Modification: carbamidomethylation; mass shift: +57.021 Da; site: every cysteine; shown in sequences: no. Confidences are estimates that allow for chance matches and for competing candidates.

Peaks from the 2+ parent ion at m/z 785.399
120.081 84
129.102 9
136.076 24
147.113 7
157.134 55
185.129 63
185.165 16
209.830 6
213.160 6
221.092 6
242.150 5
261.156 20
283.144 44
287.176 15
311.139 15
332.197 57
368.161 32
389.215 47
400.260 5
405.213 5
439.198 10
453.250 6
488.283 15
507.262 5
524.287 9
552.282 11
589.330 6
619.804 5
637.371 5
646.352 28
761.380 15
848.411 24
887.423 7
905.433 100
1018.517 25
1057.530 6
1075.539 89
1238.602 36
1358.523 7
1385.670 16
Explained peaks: y10 (905.43), y12 (1075.54), Imm-F (120.08), b2 (185.13), b3 (332.20), a2 (157.13), y4 (389.22), internal-FY-CO (283.14), b13 (1238.60), internal-FYG (368.16), y7 (646.35), y11 (1018.52), Imm-Y (136.08), y9 (848.41), y2 (261.16), y14 (1385.67), y5 (488.28), y8 (761.38), internal-FY (311.14), b5 (552.28), a5 (524.29), y1-H2O (129.10), y1 (147.11), y10-H2O (887.42), y12-H2O (1057.53), internal-YG (221.09), y6 (589.33), y13^2+ (619.80)
Leading candidate: AIFYGLGSDGTVGANK, confident
Monoisotopic mass: 1568.7835 Da
Backbone bonds with an ion: 14 of 15
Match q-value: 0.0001
Source protein: Putative pyruvate-flavodoxin oxidoreductase (nifJ, P52965)
Residues: 420-435
Neutral mass: 1568.783 Da
Order taken from the database: A1-I2

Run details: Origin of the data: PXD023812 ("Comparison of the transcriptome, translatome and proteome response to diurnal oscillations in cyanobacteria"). Organism of origin: Synechocystis sp. PCC 6803 substr. GT-I. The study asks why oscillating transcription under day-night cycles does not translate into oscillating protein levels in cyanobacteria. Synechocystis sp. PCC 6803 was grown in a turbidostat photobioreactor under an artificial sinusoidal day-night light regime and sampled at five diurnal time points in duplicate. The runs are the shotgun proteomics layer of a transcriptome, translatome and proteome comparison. Experimental condition: strain: PCC 6803 substrain GT-I; material: cells; medium: BG-11; setting: turbidostat photobioreactor, artificial day-night light regime, 7% CO2. Proteolytic enzyme: trypsin. Instrument used: Q Exactive HF. Fragmentation used: HCD.